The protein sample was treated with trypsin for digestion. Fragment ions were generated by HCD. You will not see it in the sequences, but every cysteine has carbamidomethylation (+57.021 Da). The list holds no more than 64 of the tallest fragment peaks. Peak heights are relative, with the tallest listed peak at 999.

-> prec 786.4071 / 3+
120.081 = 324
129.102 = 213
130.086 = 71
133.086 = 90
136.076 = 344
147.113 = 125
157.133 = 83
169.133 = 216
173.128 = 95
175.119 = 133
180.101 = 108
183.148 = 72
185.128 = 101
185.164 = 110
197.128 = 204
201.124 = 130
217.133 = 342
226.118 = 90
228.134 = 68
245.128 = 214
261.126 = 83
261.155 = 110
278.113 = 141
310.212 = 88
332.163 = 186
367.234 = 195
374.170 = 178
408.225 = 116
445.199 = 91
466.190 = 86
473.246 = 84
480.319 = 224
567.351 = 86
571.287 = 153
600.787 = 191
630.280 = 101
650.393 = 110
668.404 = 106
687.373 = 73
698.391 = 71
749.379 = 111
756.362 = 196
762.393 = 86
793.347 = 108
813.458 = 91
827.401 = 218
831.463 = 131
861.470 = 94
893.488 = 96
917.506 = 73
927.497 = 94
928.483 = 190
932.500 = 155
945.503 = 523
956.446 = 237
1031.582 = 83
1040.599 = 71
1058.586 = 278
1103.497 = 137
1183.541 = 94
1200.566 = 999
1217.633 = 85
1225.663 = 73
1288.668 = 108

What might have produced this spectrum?
* PVIGISTYNIVPFEAGQYFNK (confident)

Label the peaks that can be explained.
147.113 [y1], 261.155 [y2], 408.225 [y3], 571.287 [y4], 756.362 [y6], 827.401 [y7], 956.446 [y8], 1200.566 [y10], 600.787 [y10 2+], 197.128 [b2], 310.212 [b3], 367.234 [b4], 480.319 [b5], 567.351 [b6], 668.404 [b7], 831.463 [b8], 945.503 [b9], 1058.586 [b10], 129.102 [y1-H2O], 130.086 [y1-NH3], 1183.541 [y10-NH3], 927.497 [b9-H2O], 928.483 [b9-NH3], 169.133 [a2], 917.506 [a9], 173.128 [internal-IS-CO], 201.124 [internal-IS], 217.133 [internal-PF-CO], 228.134 [internal-NI], 245.128 [internal-PF], 278.113 [internal-YN], 374.170 [internal-PFE], 466.190 [internal-STYN], 120.081 [F immonium], 136.076 [Y immonium]

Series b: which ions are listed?
b2, b3, b4, b5, b6, b7, b8, b9 and b10.

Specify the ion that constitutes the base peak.
The identity of the m/z 1200.566 peak is y10: the last 10 residues (PFEAGQYFNK), charge 1+.